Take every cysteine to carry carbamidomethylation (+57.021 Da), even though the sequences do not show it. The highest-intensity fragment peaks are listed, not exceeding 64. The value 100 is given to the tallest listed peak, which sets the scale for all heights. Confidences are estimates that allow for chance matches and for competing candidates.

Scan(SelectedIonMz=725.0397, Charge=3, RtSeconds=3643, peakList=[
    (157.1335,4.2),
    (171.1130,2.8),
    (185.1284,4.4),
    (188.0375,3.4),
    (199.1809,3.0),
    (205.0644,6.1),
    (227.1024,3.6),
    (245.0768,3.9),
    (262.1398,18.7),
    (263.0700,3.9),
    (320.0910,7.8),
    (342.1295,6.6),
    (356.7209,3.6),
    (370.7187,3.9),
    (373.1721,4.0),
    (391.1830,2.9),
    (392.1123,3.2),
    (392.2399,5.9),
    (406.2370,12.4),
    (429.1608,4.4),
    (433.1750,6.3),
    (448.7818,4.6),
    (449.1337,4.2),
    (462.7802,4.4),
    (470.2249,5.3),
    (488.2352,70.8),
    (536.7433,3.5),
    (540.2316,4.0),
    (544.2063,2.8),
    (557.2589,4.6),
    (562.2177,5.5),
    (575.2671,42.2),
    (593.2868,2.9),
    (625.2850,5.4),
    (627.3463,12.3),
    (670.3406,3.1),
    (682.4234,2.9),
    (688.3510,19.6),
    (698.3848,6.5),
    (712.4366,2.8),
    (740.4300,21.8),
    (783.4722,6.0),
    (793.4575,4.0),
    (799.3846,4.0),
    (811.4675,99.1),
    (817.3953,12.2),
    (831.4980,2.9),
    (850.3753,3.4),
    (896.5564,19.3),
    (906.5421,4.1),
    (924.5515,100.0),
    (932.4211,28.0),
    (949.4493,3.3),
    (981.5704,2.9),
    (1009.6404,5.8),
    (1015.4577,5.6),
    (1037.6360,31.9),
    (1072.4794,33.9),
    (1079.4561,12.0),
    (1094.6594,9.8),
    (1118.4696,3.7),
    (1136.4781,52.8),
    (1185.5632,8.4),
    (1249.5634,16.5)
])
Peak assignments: 262.1398 y2; 391.1830 y3; 488.2352 y4; 575.2671 y5; 688.3510 y6; 817.3953 y7; 932.4211 y8; 1079.4561 y9; 540.2316 y9 2+; 1136.4781 y10; 1249.5634 y11; 625.2850 y11 2+; 627.3463 b5; 740.4300 b6; 370.7187 b6 2+; 811.4675 b7; 406.2370 b7 2+; 924.5515 b8; 462.7802 b8 2+; 1037.6360 b9; 1094.6594 b10; 373.1721 y3-H2O; 470.2249 y4-H2O; 557.2589 y5-H2O; 670.3406 y6-H2O; 799.3846 y7-H2O; 1015.4577 y9-CH4SO; 1072.4794 y10-CH4SO; 1118.4696 y10-H2O; 1185.5632 y11-CH4SO; 593.2868 y11-CH4SO 2+; 793.4575 b7-H2O; 906.5421 b8-H2O; 712.4366 a6; 783.4722 a7; 896.5564 a8; 1009.6404 a9; 157.1335 internal IA-CO; 171.1130 internal LG; 185.1284 internal IA; 205.0644 internal GM[+15.9949]; 227.1024 internal PE; 245.0768 internal DE; 263.0700 internal M[+15.9949]D; 320.0910 internal GM[+15.9949]D; 342.1295 internal PED; 392.1123 internal M[+15.9949]DE; 429.1608 internal SPED; 433.1750 internal LGM[+15.9949]D; 449.1337 internal GM[+15.9949]DE
First choice: ELRDIIAILGM[+15.9949]DELSPEDK (confidence 99%)
Mods: oxidation on M11
Cleavages seen: 13 of 18
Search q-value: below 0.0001
Protein match: ATP synthase subunit beta (atpD, Q0K5M7)
Position in protein: 376-394
Organism: Cupriavidus necator
Measured neutral mass: 2172.097 Da

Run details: Taxon: Cupriavidus necator H16. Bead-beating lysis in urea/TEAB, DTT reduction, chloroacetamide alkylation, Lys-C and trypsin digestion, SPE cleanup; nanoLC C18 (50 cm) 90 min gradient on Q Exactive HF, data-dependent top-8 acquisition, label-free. Conditions of this sample: strain: H16 (DSM 428); genome: GCA_000009285.2; material: whole cells; setting: chemostat steady state; medium: minimal medium, ammonium limitation (fructose carbon source); dilution rate: 0.25 per hour. Protease used: trypsin. Recorded with HCD fragmentation (instrument: Q Exactive HF).